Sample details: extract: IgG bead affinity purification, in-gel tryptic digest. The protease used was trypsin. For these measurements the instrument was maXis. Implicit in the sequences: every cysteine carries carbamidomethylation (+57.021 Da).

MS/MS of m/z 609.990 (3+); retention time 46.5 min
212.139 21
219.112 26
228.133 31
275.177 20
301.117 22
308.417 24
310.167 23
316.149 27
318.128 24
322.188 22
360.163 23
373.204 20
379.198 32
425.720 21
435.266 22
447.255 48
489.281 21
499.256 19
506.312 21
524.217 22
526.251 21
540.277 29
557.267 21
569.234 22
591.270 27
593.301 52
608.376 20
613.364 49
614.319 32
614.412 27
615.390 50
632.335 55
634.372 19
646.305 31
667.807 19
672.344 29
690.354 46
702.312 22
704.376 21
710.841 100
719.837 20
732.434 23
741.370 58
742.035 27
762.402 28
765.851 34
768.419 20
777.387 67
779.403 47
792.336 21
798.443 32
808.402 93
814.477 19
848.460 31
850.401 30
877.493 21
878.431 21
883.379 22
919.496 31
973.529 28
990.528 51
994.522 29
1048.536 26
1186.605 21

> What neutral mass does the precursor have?
1826.948 Da, from (m/z − 1.00728) × 3.

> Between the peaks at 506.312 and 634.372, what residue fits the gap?
The spacing of 128.060 matches glutamine (Q), whose residue mass is 128.059.

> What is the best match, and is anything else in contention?
VLSETLHEADVQAIFR
Reliability: 99%

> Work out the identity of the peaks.
808.402 y14++, 593.301 y10++, 848.460 y7+, 919.496 y8+, 762.402 b7-H2O+, 1048.536 y9+, 435.266 y3+, 322.188 y2+, 506.312 y4+, 489.281 y4-NH3+, 634.372 y5+

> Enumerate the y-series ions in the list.
y2, y3, y4, y5, y7, y8, y9, y10 and y14.

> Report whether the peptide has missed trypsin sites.
There are none.